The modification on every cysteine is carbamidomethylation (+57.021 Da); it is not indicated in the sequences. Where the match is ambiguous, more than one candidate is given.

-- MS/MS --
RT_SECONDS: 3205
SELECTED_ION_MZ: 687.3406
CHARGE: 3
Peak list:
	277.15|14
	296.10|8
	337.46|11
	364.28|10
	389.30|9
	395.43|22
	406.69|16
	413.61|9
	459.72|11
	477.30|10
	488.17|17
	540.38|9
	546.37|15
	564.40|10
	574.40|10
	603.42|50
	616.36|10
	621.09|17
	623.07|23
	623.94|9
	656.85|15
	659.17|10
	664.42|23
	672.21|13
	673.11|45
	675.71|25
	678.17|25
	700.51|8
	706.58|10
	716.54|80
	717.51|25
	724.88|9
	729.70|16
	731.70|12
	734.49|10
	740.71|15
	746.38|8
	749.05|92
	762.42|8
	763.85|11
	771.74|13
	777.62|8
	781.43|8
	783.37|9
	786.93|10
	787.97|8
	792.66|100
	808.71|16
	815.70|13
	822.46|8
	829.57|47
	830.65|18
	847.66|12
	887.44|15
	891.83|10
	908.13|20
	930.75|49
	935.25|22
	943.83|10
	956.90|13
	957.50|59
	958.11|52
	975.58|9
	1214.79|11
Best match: EAFESPWQQQILDNQVK
Reliability: 0.99
Alternative assignments: -
Modifications: none
Molecular formula: C92H138N24O30
Calculated monoisotopic mass: 2059.0011 Da
Precursor mass error: -0.5 ppm
Bonds covered: 10 of 16
Organism: Trypanosoma brucei
Observed mass: 2059.000 Da
Labelled peaks:
y13 2+ 792.66
y12 2+ 749.05
y6 716.54
b16 2+ or y8 957.50
y5 603.42
y15 2+ 930.75
y7 829.57
b11 2+ 673.11
y6 iso1 717.51
b15 2+ 908.13
y7 iso1 830.65
y4 or b8 2+ 488.17
b12 2+ 729.70
b5-H2O 546.37
b13 2+ 786.93
b5 564.40
b4 477.30
b10 2+ 616.36
b8 975.58
y11 2+ 700.51

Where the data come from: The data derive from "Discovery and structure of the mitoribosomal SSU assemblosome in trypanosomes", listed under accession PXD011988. Species of origin: Trypanosoma brucei brucei TREU927. Sample conditions: strain: TREU927; material: affinity-purified mitoribosomal small subunit assembly intermediate. The proteins were cleaved with trypsin. Note that the instrument was LTQ Orbitrap Elite. Expect fragment mass errors of up to 0.5 m/z.